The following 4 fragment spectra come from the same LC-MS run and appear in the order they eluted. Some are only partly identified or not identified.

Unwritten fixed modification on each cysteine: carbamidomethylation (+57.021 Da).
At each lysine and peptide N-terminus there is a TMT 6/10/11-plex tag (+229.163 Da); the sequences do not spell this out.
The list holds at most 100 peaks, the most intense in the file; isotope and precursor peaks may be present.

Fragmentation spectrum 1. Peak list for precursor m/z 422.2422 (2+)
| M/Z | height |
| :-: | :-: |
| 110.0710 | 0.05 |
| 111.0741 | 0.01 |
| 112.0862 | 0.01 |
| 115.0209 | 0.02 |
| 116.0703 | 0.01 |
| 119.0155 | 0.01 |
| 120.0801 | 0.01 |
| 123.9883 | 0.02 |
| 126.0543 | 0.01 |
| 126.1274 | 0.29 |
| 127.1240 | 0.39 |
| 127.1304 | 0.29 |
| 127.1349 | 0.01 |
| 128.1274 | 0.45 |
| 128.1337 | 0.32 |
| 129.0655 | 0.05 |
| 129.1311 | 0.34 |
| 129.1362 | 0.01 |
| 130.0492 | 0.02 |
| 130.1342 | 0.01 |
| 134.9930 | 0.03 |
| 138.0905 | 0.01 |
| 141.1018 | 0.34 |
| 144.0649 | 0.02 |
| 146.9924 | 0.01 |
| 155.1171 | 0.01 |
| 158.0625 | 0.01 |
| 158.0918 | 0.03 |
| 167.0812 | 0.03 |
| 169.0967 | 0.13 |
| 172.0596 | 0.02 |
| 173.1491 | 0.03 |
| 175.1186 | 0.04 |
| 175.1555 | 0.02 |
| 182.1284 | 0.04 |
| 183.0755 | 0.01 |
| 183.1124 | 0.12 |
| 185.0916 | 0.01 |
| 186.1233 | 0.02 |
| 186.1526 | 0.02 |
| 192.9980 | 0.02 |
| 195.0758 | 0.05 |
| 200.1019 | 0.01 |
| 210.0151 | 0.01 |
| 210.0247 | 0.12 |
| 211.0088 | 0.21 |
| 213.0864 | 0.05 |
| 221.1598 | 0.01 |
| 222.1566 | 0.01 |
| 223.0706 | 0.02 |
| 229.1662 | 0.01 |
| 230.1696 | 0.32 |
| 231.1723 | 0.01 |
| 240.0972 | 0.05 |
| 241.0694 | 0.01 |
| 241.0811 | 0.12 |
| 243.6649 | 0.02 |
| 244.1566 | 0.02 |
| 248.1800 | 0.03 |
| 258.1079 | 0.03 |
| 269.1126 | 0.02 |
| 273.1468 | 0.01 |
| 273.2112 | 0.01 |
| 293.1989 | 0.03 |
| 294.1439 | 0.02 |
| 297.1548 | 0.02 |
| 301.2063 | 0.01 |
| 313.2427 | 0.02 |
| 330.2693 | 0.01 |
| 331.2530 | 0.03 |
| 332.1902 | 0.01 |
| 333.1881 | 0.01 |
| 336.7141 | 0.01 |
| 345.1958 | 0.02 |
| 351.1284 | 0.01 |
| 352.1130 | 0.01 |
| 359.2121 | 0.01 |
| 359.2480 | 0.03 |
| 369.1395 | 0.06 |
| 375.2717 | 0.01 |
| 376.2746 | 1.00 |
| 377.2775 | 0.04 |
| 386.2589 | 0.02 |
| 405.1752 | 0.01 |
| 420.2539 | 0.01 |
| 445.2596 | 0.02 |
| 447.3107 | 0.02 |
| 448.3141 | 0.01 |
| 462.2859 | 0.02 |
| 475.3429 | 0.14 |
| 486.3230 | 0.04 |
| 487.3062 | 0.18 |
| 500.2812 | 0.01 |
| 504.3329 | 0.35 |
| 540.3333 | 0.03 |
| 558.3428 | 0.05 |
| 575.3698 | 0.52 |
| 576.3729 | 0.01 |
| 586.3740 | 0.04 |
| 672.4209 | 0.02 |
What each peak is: no ion series assigned
First choice: not identified

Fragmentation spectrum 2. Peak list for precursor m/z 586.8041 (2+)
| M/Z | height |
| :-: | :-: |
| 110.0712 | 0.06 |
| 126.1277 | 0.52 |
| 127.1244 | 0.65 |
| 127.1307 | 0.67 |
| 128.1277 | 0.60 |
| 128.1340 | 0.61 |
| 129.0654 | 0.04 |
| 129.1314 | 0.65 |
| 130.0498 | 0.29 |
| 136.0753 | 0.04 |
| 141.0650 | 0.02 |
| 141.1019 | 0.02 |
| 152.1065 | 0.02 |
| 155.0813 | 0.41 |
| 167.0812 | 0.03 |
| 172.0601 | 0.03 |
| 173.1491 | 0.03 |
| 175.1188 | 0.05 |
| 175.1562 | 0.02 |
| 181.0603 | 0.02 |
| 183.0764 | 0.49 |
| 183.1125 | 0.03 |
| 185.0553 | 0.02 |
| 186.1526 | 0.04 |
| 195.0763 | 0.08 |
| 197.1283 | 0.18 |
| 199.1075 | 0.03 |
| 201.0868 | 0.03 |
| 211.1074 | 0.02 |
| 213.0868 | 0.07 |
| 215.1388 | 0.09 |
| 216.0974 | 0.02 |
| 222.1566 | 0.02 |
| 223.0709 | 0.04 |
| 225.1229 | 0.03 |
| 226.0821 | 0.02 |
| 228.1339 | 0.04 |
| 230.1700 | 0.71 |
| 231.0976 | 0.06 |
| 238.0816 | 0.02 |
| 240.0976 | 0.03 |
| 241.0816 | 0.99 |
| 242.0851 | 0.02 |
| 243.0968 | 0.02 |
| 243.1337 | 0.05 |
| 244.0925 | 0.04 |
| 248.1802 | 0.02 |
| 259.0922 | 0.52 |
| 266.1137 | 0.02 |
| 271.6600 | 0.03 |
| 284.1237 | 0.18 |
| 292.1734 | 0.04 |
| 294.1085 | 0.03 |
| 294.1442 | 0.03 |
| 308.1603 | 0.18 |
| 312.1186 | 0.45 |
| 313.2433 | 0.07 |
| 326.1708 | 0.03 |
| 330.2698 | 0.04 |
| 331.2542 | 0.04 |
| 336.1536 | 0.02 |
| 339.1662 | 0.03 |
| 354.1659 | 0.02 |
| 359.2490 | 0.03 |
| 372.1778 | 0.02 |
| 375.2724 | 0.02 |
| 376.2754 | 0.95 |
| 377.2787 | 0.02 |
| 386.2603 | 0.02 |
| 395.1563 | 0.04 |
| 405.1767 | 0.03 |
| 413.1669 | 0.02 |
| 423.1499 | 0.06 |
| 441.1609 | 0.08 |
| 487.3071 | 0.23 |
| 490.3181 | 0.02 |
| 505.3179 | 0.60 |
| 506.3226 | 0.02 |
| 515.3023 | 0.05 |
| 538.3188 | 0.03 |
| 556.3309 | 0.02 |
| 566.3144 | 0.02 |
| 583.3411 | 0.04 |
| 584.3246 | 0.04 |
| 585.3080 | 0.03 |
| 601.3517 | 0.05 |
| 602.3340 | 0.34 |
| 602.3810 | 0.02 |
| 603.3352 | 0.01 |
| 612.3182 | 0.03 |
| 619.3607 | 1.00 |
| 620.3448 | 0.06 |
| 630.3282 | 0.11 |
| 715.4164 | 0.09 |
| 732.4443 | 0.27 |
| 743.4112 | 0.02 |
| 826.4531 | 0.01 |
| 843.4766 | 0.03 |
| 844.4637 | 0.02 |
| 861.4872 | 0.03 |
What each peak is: no ion series assigned
First choice: not identified

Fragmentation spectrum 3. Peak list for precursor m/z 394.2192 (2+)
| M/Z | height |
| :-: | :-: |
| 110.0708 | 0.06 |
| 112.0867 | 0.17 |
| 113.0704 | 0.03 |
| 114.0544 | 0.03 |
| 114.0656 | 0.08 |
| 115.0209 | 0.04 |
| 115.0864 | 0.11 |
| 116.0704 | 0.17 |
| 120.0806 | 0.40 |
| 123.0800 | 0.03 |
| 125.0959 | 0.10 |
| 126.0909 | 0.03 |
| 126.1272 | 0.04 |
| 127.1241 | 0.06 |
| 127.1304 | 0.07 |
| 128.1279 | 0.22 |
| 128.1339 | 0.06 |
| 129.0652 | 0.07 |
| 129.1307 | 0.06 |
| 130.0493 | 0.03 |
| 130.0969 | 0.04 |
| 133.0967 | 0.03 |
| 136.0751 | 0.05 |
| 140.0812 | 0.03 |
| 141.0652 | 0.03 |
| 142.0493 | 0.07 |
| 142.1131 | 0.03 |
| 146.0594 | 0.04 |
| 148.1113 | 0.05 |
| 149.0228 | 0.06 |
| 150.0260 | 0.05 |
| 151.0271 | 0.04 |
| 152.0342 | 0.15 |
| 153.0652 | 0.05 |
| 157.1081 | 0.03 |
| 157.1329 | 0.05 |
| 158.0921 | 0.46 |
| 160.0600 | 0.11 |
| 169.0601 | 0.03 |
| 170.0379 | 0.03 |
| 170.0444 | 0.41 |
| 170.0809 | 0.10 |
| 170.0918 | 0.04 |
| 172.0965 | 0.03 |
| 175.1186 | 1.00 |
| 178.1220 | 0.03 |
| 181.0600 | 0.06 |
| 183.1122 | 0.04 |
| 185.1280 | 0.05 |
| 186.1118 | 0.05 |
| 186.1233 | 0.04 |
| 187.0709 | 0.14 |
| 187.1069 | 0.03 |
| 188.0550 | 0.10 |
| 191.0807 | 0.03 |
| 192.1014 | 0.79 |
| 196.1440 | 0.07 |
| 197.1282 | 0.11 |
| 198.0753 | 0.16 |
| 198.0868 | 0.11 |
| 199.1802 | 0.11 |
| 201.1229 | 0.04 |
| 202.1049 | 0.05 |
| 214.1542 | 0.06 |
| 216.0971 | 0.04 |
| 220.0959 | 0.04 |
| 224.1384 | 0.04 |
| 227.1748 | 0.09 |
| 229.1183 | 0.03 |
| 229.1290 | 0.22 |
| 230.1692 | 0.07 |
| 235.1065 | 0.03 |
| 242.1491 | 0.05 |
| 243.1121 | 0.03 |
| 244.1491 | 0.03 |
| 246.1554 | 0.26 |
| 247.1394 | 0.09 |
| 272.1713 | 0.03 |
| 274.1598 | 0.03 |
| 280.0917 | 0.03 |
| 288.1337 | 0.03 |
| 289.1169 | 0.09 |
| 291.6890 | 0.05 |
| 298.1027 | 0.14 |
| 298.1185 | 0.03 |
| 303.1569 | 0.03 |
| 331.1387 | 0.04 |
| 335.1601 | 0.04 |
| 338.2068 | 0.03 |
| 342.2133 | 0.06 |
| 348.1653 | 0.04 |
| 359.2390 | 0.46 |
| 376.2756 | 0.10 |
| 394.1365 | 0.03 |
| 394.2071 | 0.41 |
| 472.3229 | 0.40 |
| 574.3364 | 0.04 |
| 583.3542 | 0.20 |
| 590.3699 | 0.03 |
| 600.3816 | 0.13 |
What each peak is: no ion series assigned
First choice: not identified

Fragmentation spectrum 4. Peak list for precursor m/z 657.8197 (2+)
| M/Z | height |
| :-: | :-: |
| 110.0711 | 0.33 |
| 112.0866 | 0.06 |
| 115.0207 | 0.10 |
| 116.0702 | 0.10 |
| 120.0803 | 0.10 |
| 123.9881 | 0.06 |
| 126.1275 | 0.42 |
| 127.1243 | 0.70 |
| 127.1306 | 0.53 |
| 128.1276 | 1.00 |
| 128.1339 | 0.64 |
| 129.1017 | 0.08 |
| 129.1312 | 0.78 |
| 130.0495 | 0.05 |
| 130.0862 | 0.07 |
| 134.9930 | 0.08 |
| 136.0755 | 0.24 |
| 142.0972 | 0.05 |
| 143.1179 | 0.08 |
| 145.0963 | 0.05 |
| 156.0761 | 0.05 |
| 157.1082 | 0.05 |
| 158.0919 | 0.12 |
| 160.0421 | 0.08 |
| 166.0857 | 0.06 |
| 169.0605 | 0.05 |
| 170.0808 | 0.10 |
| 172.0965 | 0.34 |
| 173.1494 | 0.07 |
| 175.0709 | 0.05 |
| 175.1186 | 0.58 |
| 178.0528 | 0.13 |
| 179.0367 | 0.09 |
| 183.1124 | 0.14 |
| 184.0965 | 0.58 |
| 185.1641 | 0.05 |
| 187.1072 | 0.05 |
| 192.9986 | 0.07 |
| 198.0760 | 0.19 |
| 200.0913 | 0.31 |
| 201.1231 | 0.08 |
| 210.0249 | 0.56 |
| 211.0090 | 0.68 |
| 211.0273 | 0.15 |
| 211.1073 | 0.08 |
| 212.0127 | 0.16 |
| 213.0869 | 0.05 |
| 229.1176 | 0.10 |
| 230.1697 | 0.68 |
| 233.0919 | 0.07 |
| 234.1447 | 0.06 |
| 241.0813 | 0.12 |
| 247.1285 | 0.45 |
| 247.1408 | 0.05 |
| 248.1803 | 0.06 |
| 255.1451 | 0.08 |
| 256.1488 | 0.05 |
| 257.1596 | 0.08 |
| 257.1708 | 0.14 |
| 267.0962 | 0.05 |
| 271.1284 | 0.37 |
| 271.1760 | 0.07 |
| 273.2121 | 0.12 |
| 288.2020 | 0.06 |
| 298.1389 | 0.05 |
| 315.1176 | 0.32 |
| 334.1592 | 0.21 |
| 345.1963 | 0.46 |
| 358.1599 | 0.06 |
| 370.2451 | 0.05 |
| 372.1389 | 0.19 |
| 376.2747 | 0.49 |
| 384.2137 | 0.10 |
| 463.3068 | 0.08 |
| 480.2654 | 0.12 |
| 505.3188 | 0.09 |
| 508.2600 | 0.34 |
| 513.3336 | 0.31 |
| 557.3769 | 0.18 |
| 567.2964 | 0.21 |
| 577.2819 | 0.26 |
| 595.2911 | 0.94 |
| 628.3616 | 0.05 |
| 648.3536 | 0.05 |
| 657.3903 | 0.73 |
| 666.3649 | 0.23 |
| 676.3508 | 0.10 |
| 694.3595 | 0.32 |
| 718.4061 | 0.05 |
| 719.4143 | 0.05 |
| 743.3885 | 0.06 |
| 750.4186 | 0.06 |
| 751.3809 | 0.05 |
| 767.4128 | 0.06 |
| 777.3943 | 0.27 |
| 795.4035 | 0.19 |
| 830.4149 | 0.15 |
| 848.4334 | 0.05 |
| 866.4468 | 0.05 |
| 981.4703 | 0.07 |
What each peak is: no ion series assigned
First choice: not identified

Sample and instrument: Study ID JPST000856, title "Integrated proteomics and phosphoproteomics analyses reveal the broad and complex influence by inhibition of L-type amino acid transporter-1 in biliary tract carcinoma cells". The sample was taken from Homo sapiens. Conditions of this sample: strain: KKU-055; material: biliary tract cancer cells; extract: whole proteome. Protease for the digest: trypsin. Acquisition was done on Q Exactive.